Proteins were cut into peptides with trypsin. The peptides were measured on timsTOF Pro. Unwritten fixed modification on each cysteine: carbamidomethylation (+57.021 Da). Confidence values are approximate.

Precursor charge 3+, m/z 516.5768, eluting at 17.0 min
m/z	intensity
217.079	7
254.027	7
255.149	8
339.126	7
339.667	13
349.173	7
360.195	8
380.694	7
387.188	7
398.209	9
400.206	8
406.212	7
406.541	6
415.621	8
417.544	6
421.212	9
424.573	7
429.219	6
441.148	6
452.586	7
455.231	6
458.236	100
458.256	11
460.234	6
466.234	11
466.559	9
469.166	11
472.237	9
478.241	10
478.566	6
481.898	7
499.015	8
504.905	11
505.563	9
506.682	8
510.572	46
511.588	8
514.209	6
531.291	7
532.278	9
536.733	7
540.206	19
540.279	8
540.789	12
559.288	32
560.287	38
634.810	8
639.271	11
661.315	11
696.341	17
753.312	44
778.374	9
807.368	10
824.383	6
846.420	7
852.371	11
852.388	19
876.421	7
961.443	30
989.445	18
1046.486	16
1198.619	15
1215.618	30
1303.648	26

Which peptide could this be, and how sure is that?
DESHAVNVHTPEGR
Confidence: firm

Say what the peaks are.
458.236 y4, 510.572 p-H2O+++, 753.312 b7, 559.288 y5, 961.443 a9, 1303.648 y12, 852.388 b8, 540.206 b5, 989.445 b9, 696.341 y6, 1198.619 y11-H2O, 339.667 y6-H2O++, 469.166 b4, 639.271 b6, 398.209 y7++, 778.374 y7-NH3, 540.279 y10++, 406.212 y11+++, 217.079 a2, 455.231 y8++